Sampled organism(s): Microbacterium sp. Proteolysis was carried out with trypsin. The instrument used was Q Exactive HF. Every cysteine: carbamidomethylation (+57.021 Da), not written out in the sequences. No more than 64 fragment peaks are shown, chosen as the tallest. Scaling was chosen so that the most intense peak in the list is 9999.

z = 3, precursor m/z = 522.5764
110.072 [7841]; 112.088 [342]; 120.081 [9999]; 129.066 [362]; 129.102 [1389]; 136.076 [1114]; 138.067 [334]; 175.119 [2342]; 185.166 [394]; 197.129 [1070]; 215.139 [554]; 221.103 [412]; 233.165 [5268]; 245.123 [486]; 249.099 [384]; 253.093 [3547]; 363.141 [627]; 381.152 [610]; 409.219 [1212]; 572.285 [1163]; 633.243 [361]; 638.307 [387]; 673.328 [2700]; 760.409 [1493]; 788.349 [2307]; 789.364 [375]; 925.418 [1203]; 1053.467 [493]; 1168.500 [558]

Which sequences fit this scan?
FIHDQHDTYFSR (very strong)

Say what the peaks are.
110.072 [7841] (H immonium); 112.088 [342] (R-NH3 immonium); 120.081 [9999] (F immonium); 129.066 [362] (unassigned); 129.102 [1389] (unassigned); 136.076 [1114] (Y immonium); 138.067 [334] (unassigned); 175.119 [2342] (y1); 185.166 [394] (unassigned); 197.129 [1070] (unassigned); 215.139 [554] (unassigned); 221.103 [412] (unassigned); 233.165 [5268] (a2); 245.123 [486] (y2-NH3); 249.099 [384] (unassigned); 253.093 [3547] (int. HD); 363.141 [627] (unassigned); 381.152 [610] (int. HDQ); 409.219 [1212] (y3); 572.285 [1163] (y4); 633.243 [361] (unassigned); 638.307 [387] (unassigned); 673.328 [2700] (y5); 760.409 [1493] (unassigned); 788.349 [2307] (y6); 789.364 [375] (unassigned); 925.418 [1203] (y7); 1053.467 [493] (y8); 1168.500 [558] (y9)

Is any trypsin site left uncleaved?
It has none.

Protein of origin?
Alpha/beta hydrolase (NMQ05_09295, A0ACD4B152, Microbacterium maritypicum), residues 196 to 207; it is shared, with other genes numbering 3.